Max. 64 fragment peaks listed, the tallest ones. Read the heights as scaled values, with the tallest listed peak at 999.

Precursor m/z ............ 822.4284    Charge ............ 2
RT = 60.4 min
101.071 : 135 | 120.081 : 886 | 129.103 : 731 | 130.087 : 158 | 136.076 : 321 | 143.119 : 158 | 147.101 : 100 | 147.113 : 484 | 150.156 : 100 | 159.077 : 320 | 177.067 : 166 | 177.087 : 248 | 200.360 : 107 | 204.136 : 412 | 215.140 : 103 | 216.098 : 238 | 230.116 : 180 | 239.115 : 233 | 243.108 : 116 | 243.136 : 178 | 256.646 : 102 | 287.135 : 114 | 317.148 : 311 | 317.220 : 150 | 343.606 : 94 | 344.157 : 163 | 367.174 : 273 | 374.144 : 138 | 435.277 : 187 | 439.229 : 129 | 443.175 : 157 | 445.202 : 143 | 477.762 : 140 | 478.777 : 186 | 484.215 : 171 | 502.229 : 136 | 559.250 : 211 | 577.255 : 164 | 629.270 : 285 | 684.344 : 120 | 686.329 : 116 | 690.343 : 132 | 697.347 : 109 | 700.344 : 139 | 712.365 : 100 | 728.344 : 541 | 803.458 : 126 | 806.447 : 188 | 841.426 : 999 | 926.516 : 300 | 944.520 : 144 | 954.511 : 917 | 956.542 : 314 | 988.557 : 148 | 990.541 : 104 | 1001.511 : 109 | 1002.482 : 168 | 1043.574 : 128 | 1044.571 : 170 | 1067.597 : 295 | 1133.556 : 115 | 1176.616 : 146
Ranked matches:
1. THQFDVLIIGGGATGTG, 99%
Monoisotopic mass: 1642.8315 Da | Cleavages seen: 8 of 16 | From protein: Glycerol-3-phosphate dehydrogenase, mitochondrial (GUT2, P32191) | Position in protein: 65-81 | Taxon: Saccharomyces cerevisiae | Measured neutral mass: 1642.842 Da | Stretches of unproven order: T1-H2, F4-D5, G10-G15, T16-G17
Peak annotations:
* 177.087 = y2
* 577.255 = y8
* 690.343 = y9
* 239.115 = b2
* 367.174 = b3
* 629.270 = b5
* 728.344 = b6
* 841.426 = b7
* 954.511 = b8
* 477.762 = b8(2+)
* 1067.597 = b9
* 159.077 = y2-H2O
* 216.098 = y3-H2O
* 317.148 = y4-H2O
* 445.202 = y6-H2O
* 502.229 = y7-H2O
* 559.250 = y8-H2O
* 700.344 = a6
* 926.516 = a8
* 230.116 = internal-GAT
* 243.108 = internal-GGGA
* 287.135 = internal-GGAT
* 101.071 = Q immonium
* 120.081 = F immonium

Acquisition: The sample material stems from Saccharomyces cerevisiae. Sample conditions: material: mitochondria; genotype: wild type; method: Orbitrap Exploris 480, DDA positive mode. Protein cleavage by trypsin. Note that fragmentation was by HCD.